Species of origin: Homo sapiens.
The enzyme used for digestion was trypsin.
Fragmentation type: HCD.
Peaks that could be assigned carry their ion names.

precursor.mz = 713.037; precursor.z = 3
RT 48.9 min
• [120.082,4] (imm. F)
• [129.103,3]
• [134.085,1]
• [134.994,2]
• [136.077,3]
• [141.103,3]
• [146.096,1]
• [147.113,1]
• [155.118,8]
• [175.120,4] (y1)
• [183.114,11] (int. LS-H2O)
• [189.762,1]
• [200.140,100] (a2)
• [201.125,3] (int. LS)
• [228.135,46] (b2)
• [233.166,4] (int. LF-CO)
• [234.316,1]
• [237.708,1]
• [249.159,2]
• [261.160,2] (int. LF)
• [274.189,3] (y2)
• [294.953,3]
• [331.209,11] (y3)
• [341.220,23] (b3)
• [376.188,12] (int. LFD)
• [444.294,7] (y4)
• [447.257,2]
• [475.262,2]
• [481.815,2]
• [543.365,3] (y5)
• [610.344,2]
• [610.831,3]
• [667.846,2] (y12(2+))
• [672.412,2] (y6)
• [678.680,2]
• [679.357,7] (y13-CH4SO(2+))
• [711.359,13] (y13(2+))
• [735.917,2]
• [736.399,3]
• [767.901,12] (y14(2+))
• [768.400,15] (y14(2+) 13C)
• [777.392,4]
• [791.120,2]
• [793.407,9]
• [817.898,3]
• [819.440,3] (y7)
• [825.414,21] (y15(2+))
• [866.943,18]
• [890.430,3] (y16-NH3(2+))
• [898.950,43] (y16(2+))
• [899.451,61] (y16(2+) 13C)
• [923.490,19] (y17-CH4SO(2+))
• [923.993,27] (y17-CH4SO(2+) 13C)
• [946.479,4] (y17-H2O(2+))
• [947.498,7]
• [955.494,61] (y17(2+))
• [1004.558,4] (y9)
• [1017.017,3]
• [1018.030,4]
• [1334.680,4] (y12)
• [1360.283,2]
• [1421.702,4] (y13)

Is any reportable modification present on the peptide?
Yes, the peptide carries oxidation on M13.

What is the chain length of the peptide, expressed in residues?
Its length is 19 residues.

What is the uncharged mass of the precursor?
Mass (neutral) 2136.089 Da, computed as (m/z − 1.00728) × 3.

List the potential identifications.
  NILFDLSDNTGKM(+15.99)EVLGVR (firm)

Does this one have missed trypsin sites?
1 altogether: after K12.

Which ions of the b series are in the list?
b2 and b3.

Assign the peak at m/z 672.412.
m/z 672.412, ion y6, the last 6 residues (EVLGVR), charge 1+.

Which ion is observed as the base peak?
The ion a2 accounts for m/z 200.140: the first 2 residues (NI), charge 1+, minus CO.